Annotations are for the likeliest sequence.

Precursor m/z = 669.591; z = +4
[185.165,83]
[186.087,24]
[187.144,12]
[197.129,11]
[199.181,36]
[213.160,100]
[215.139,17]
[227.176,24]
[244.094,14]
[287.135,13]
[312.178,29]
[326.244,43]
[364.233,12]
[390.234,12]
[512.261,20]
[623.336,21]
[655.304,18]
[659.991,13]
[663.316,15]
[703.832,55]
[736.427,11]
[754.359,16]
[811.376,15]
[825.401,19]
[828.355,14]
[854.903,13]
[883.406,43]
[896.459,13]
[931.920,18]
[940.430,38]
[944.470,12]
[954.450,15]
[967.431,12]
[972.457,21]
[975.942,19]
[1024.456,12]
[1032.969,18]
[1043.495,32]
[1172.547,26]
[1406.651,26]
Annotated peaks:
- 312.178: y2
- 512.261: y4
- 754.359: y6
- 825.401: y7
- 972.457: y8
- 1043.495: y9
- 1172.547: y10
- 655.304: y11++
- 1406.651: y12
- 703.832: y12++
- 811.376: y14++
- 854.903: y15++
- 883.406: y16++
- 940.430: y17++
- 975.942: y18++
- 1032.969: y19++
- 213.160: b2
- 326.244: b3
- 954.450: y8-H2O
- 931.920: y17-NH3++
- 967.431: y18-NH3++
- 1024.456: y19-NH3++
- 185.165: a2
- 186.087: AN internal
- 187.144: LT-CO internal
- 197.129: LT-H2O internal
- 199.181: LL-CO internal
- 215.139: LT internal
- 227.176: LL internal
- 287.135: TAN internal
Top hit: LVLLTANANGSTNPHEAFANQAEHR, probability 99%
PTMs: none | Molecular formula: C114H179N37O38 | Monoisotopic mass: 2674.3212 Da | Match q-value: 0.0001 | Protein: Major sperm protein (CELE_F53B6.4, Q9XVN1) | Neutral mass: 2674.335 Da

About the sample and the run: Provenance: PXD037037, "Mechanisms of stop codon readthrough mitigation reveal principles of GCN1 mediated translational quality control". Species in the dataset: Caenorhabditis elegans and Homo sapiens. The proteins were cleaved with trypsin. Tandem mass spectra were obtained on Q Exactive HF by means of HCD fragmentation.